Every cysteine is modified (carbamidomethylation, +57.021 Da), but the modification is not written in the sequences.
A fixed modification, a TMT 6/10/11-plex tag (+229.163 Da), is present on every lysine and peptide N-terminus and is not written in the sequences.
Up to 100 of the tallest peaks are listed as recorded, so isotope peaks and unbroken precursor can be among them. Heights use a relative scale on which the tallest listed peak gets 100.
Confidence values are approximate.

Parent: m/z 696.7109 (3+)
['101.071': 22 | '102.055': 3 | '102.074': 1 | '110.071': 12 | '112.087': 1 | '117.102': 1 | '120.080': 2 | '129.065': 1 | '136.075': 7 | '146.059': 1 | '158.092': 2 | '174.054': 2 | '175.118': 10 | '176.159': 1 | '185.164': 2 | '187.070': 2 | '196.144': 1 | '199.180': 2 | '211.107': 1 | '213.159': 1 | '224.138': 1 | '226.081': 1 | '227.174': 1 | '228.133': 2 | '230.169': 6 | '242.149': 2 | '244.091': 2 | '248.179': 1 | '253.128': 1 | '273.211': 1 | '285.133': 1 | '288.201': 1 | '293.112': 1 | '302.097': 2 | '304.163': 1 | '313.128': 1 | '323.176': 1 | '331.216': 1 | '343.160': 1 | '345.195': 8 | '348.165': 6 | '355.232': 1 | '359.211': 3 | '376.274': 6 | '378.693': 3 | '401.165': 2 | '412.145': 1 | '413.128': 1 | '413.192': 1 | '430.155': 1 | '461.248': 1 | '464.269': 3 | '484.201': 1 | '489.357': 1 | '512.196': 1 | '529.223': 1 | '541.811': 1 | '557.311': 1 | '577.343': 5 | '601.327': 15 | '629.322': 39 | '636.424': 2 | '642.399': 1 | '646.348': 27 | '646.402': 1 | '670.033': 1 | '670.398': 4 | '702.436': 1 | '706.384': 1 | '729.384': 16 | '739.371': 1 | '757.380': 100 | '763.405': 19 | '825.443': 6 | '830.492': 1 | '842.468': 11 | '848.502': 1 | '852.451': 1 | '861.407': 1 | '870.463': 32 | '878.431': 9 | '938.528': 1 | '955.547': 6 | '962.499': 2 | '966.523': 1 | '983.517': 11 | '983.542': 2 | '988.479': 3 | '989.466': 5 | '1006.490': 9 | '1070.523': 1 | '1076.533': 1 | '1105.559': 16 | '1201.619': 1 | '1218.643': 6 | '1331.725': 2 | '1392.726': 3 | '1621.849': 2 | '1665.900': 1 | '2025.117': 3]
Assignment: DFHQLIVQDGEVLW[Trp->Kynurenin]R
Confidence in the match: 90%
Close rivals: none
Error: +5.1 ppm
Explained intensity: 78%
Cleavages seen: 11 of 14
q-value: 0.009
Observed mass: 2087.111 Da
Order not fixed by the main ion series: F2-H3, V12-W14
Peaks accounted for:
  101.071 imm. Q
  102.055 imm. E
  102.074 imm. Q isotope
  110.071 imm. H
  112.087 imm. R-NH3
  120.080 imm. F
  158.092 y1-NH3+
  175.118 y1+
  185.164 int(IV-CO)
  187.070 int(GE)
  199.180 int(LI-CO)
  213.159 int(IV)
  227.174 int(LI)
  228.133 int(VQ)
  230.169 intact tag
  242.149 int(QL)
  244.091 int(QD)
  285.133 int(FH)
  302.097 int(DGE)
  304.163 int(LW[Trp->Kynurenin])
  343.160 int(VQD)
  345.195 b1+
  348.165 y2-NH3+
  355.232 int(QLI)
  401.165 int(DGEV)
  413.192 int(FHQ)
  430.155 int(QDGE)
  461.248 y3-NH3+
  464.269 a2+
  541.811 b7++
  577.343 y4+
  601.327 a3+
  629.322 b3+
  706.384 y5+
  729.384 a4+
  739.371 b4-H2O+
  757.380 b4+
  763.405 y6+
  842.468 a5+
  852.451 b5-H2O+
  861.407 y7-NH3+
  870.463 b5+
  878.431 y7+
  955.547 a6+
  966.523 b6-NH3+
  983.542 b6+
  988.479 y8-H2O+
  989.466 y8-NH3+
  1006.490 y8+
  1105.559 y9+
  1201.619 y10-NH3+
  1218.643 y10+
  1331.725 y11+

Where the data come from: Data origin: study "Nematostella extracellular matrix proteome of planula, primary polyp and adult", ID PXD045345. The sample derives from Nematostella vectensis. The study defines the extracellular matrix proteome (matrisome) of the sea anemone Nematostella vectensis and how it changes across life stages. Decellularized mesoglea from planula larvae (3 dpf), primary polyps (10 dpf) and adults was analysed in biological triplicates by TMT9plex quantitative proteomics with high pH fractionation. Protease used: trypsin. Instrument: Q Exactive.